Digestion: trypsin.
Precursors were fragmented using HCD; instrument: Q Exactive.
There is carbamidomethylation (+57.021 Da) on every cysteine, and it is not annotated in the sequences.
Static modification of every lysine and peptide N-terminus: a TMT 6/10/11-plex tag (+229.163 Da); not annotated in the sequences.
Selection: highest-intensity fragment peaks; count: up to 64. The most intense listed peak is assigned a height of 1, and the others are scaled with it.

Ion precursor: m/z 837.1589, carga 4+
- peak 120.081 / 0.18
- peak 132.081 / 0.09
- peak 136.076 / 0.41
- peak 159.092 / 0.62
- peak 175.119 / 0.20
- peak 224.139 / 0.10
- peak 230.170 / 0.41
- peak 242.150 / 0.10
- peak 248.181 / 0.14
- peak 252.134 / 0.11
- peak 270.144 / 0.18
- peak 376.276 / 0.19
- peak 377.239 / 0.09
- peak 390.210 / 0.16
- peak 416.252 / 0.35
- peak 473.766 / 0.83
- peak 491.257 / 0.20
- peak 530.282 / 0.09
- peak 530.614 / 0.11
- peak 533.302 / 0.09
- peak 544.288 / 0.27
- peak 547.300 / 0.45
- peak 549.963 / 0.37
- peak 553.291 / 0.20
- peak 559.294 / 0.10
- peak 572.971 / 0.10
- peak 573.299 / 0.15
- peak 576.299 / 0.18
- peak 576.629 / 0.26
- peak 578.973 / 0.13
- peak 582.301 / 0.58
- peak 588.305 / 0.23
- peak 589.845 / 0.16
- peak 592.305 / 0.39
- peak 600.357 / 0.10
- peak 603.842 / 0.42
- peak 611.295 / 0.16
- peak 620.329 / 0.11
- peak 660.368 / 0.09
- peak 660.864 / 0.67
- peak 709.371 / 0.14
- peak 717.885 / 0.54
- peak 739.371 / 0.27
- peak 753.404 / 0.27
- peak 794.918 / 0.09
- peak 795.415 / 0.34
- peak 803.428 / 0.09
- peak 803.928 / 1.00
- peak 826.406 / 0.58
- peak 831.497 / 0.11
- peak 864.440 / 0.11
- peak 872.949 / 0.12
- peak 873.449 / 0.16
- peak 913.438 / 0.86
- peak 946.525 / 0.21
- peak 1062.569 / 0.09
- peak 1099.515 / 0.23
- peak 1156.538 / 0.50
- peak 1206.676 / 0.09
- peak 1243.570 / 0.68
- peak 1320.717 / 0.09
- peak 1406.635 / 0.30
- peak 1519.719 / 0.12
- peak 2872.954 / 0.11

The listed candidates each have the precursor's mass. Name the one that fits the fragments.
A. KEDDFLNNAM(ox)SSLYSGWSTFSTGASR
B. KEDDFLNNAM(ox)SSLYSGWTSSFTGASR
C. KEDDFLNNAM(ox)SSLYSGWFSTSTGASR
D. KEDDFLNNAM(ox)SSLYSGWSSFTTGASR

It is D, KEDDFLNNAM(ox)SSLYSGWSSFTTGASR. Matched b and y ions stand at 21 for A, 20 for B, 20 for C and 23 for D.

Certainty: secure
What each peak is: y9 = 913.438 | b4 2+ = 473.766 | y12 = 1243.570 | b7 2+ = 660.864 | imm W = 159.092 | y8 = 826.406 | b8 2+ = 717.885 | y11 = 1156.538 | b5 2+ = 547.300 | b6 2+ = 603.842 | intact tag = 230.170 | imm Y = 136.076 | y6 = 592.305 | b3 2+ = 416.252 | y13 = 1406.635 | y7 = 739.371 | b9 2+ = 753.404 | y10 = 1099.515 | b4 = 946.525 | y1 = 175.119 | y5 = 491.257 | imm F = 120.081 | y4 = 390.210 | b8-NH3 2+ = 709.371 | y14 = 1519.719 | b3 = 831.497 | b7 = 1320.717 | b6 = 1206.676